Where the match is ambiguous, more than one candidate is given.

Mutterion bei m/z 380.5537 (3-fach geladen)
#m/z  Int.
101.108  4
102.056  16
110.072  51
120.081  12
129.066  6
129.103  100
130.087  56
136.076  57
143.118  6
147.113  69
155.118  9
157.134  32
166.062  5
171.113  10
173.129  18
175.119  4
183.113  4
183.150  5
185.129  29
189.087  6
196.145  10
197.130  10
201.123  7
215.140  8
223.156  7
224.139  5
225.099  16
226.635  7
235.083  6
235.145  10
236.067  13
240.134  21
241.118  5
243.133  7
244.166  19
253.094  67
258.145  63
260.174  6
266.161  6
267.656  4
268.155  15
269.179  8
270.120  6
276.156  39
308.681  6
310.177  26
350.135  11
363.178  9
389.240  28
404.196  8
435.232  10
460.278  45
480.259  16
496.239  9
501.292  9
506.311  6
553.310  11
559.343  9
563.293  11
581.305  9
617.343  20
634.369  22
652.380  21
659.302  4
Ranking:
#1 DHKVTVALEK: near certain, 99%
Backbone bonds with an ion: 7 of 9; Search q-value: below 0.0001; Protein match: Putative peptidase (ygeY, A0A0B7GUD4); Protein positions: 343-352; Observed mass: 1138.639 Da; Order not fixed by the main ion series: D1-H2, K3-V4
Peak assignments:
imm. K	101.11
imm. E	102.06
imm. H	110.07
y1-H2O	129.10
y1-NH3	130.09
internal VA-CO	143.12
y1	147.11
internal AL-CO	157.13
internal VA	171.11
internal VT-CO	173.13
internal VT-H2O	183.11
internal AL	185.13
internal VT	201.12
internal LE-CO	215.14
a2	225.10
b2-H2O	235.08
internal LE	243.13
b2	253.09
y2-H2O	258.15
internal HK	266.16
y2	276.16
b3-H2O	363.18
y3	389.24
y4	460.28
b4	480.26
a5	553.31
y5	559.34
b5-H2O	563.29
b5	581.31

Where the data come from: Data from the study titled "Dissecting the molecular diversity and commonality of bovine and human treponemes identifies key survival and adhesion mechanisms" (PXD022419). Conditions of this sample: material: cell pellet. Protein digestion was performed with trypsin. The measurements were made on Q Exactive.